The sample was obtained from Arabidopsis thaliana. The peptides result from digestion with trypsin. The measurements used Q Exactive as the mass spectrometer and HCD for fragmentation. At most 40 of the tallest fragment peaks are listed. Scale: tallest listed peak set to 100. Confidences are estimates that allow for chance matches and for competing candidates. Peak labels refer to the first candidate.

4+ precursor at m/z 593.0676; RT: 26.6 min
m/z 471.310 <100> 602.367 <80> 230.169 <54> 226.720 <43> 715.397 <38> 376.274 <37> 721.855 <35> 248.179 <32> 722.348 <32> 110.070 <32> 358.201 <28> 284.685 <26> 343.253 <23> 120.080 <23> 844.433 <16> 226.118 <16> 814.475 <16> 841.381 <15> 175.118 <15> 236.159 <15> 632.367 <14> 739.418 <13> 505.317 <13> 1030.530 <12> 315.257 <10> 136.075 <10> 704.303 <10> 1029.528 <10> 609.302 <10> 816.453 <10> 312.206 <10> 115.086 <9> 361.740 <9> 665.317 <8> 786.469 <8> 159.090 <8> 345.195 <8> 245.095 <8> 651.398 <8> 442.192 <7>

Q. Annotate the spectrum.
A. 376.274 is y1 +K(tmt), 505.317 is y2 +E, 602.367 is y3 +P, 609.302 is y8²⁺, 721.855 is y10²⁺ +PQ, 343.253 is b1 +(tmt)-L, 471.310 is b2 +Q, 715.397 is b4 +PM(ox), 651.398 is b4-CH4SO, 315.257 is a1, 226.118 is int. QP, 245.095 is int. PM(ox), 442.192 is int. PQSE, 110.070 is immonium H, 120.080 is immonium F, 230.169 is cleaved tag, 722.348 is y10²⁺ 13C

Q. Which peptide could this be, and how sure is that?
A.
1. (tmt)-LQPM(ox)VLPQSEFDHPEK(tmt) [confident]

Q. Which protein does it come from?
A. Ferritin-3, chloroplastic (FER3, Q9LYN2), residues 161 to 176 (shared; other genes: 1).